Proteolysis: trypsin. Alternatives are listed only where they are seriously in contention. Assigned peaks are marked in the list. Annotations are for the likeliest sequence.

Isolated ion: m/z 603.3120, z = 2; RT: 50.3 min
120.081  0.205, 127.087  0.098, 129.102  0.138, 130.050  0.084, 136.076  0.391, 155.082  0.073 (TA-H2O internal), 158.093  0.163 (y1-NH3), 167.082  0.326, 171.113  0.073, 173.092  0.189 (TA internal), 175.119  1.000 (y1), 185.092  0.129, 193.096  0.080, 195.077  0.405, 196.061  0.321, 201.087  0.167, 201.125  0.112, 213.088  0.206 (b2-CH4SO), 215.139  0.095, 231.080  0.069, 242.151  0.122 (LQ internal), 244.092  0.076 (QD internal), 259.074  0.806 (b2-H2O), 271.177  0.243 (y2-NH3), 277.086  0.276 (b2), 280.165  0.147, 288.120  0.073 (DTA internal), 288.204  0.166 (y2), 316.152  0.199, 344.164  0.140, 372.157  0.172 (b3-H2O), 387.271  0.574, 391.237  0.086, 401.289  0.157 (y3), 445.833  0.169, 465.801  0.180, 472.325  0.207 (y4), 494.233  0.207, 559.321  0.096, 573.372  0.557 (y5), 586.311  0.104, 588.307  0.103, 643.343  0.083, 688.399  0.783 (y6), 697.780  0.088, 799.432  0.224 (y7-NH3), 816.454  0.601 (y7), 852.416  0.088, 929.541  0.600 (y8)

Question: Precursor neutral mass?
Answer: By the relation M = (m/z − 1.00728) × 2, M is 1204.609 Da.

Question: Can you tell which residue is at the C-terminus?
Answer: That is arginine (R).

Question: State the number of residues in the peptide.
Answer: 10 residues in total.

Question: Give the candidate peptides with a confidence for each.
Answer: EM[+15.9949]LQDTALIR
Estimated probability: 0.99